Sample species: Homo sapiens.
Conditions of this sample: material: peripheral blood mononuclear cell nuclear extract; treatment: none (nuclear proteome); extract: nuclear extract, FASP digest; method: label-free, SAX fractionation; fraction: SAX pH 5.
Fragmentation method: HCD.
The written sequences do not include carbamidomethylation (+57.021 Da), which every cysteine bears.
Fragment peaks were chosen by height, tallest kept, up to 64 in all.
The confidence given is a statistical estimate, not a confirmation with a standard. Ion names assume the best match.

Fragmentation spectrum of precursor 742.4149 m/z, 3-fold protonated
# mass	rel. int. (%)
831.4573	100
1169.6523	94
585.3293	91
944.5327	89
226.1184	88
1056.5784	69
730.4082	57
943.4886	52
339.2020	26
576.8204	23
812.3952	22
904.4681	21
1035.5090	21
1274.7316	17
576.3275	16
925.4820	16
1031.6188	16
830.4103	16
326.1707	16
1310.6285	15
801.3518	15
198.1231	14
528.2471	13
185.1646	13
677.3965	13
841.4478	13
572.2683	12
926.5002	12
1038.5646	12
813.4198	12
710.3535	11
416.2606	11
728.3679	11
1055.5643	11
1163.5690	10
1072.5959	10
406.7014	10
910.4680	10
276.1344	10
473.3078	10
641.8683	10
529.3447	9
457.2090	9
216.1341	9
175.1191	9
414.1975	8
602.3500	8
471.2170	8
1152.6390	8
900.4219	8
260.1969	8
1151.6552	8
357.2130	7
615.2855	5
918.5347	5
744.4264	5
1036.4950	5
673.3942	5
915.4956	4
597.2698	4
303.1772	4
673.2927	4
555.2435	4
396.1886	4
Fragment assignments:
260.1969 → y2
473.3078 → y4
602.3500 → y5
730.4082 → y7
831.4573 → y8
944.5327 → y9
1072.5959 → y10
1169.6523 → y11
585.3293 → y11++
641.8683 → y12++
216.1341 → b2
830.4103 → b8
943.4886 → b9
1056.5784 → b10
1055.5643 → y10-NH3
576.3275 → y11-H2O++
576.8204 → y11-NH3++
198.1231 → b2-H2O
812.3952 → b8-H2O
406.7014 → b8-H2O++
925.4820 → b9-H2O
1038.5646 → b10-H2O
915.4956 → a9
226.1184 → int. PQ
326.1707 → int. PDL
339.2020 → int. LPQ
414.1975 → int. AENV
457.2090 → int. PDLM
528.2471 → int. PDLMA
Leading candidate: SKPDLMASLLPQLTGAENVLK, high
Modifications: none | Calculated monoisotopic mass: 2224.2137 Da | Error: +4.1 ppm | Protein match: Nck-associated protein 1-like (NCKAP1L, P55160) | Residues: 886-906 | Neutral mass: 2224.223 Da